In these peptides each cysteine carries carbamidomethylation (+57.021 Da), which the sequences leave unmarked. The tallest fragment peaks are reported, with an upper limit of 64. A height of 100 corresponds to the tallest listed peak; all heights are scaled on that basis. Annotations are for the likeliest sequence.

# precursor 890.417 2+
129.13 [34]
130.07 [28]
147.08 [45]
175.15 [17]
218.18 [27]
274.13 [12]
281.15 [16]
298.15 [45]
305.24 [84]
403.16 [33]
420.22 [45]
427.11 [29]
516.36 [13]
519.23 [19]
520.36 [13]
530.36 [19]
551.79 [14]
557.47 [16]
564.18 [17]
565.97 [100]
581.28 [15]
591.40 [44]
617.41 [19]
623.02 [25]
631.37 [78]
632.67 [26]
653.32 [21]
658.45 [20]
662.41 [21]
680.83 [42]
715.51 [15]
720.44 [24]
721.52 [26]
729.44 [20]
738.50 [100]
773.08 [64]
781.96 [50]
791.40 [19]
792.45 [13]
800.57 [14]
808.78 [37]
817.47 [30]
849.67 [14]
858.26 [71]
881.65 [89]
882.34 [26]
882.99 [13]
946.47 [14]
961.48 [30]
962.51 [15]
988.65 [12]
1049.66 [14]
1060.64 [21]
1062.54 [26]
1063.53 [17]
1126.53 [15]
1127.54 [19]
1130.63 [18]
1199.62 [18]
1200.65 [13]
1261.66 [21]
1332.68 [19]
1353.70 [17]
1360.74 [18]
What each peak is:
  147.08 y1 +K
  218.18 y2 +A
  305.24 y3 +S
  420.22 y4 +D
  519.23 y5 +V
  721.52 y7 +AM
  1060.64 y10 +PEL
  1353.70 y12 +HR
  298.15 b2 +CH
  427.11 b3 +E
  564.18 b4 +H
  720.44 b5 +R
  817.47 b6 +P
  946.47 b7 +E
  1130.63 b9 +LA
  565.97 b9^2
  1261.66 b10 +M
  631.37 b10^2
  1360.74 b11 +V
  680.83 b11^2
  738.50 b12^2 +D
  781.96 b13^2 +S
  129.13 y1-H2O
  1199.62 y11-NH3
  281.15 b2-NH3
  1332.68 a11
  881.65 parent-H2O^2
  1200.65 y11-NH3 isotope
Peptide: CHEHRPELAMVDSAK
Conf.: 0.99
Other possibilities: none
Modified residues: only the fixed ones; Chemical formula: C73H118N24O24S2; Theoretical neutral mass: 1778.8192 Da; Intensity explained: 57%; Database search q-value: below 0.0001; Source protein: Isocitrate dehydrogenase [NADP] (MSMEG_1654, A0QSZ3); Location: 324-338; Taxon: Mycolicibacterium smegmatis; Neutral mass: 1778.819 Da; Order not shown by the fragments: C1-H2

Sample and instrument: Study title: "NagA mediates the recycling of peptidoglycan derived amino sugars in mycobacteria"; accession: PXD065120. The specimen is from Mycolicibacterium smegmatis. Recorded for this sample: material: whole cells; medium: Middlebrook 7H9; time: mid-exponential phase (OD600 0.8); genotype: wild type. The digest was prepared with trypsin. Run on Orbitrap Fusion. Fragment m/z values are accurate only to about 0.5.